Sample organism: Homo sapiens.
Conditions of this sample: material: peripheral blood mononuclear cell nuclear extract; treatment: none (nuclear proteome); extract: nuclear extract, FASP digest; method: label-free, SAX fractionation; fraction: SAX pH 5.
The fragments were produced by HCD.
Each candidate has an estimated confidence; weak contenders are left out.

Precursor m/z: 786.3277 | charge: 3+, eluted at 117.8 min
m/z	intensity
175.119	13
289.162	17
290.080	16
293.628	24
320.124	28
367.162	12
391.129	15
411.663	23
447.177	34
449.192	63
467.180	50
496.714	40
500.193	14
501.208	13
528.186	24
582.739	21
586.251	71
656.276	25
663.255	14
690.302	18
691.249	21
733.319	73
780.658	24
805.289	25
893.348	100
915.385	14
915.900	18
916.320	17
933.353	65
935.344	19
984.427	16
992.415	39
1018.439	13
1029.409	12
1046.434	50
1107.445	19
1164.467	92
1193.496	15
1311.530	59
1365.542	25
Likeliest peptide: C[Carbamidomethyl]ETHYNQLFGDVC[Carbamidomethyl]FHC[Carbamidomethyl]NR - 99%
Modified residues: carbamidomethylation on C1, carbamidomethylation on C13 and carbamidomethylation on C16
Chemical formula: C99H141N31O31S3
Precursor error: +1.7 ppm
Matched intensity: 91%
Order not shown by the fragments: C1-E2
Peak identities: 175.12 y1 | 289.16 y2 | 449.19 y3 | 586.25 y4 | 293.63 y4++ | 733.32 y5 | 367.16 y5++ | 893.35 y6 | 447.18 y6++ | 992.42 y7 | 496.71 y7++ | 1107.45 y8 | 1164.47 y9 | 582.74 y9++ | 1311.53 y10 | 656.28 y10++ | 915.39 y14++ | 290.08 b2 | 391.13 b3 | 528.19 b4 | 691.25 b5 | 805.29 b6 | 933.35 b7 | 467.18 b7++ | 1046.43 b8 | 1193.50 b9 | 1365.54 b11 | 916.32 b7-NH3 | 1029.41 b8-NH3 | 500.19 a4 | 663.26 a5 | 1018.44 a8 | 780.66 p-NH3+++ | 320.12 internal FGD